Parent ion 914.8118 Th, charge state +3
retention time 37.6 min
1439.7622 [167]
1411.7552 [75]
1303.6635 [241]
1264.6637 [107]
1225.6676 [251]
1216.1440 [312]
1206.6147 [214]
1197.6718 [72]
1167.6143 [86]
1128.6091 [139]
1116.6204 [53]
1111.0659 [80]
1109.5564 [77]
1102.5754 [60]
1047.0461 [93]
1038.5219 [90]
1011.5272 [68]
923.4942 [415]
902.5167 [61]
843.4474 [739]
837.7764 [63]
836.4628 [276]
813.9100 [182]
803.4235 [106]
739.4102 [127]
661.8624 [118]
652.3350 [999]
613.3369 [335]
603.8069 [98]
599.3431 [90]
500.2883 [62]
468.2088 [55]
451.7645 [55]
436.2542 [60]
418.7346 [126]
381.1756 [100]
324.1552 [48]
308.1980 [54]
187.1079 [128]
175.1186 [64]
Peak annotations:
- y1 +R, 175.1186
- y7, 739.4102
- y8 +P, 836.4628
- y8++, 418.7346
- y9 +S, 923.4942
- y10 +D, 1038.5219
- y11 +A, 1109.5564
- y12 +P, 1206.6147
- y12++, 603.8069
- y13 +P, 1303.6635
- y13++, 652.3350
- y16++ +PPE, 813.9100
- y20++, 1011.5272
- y21++ +A, 1047.0461
- y22++ +Q, 1111.0659
- y23++ +L, 1167.6143
- y24++ +P, 1216.1440
- y25++ +P, 1264.6637
- y25+++, 843.4474
- b11, 1116.6204
- b14 +PPE, 1439.7622
- a2, 187.1079
- int PPL, 308.1980
- int PPE, 324.1552
- int PPAD, 381.1756
- int PPLQ, 436.2542
- int PPADS, 468.2088
Peptide matches:
  DVPPLQAARPAPPEPPADSPPAGPLER 0.99
Formula: C122H192N34O38; Explained intensity: 77%; Observed mass: 2741.414 Da; Order taken from the database: D1-V2, A8-A11, P12-E14, P21-E26

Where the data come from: The sample: run type: standard. The peptide ions were fragmented by HCD. The sample consists of synthetic peptides.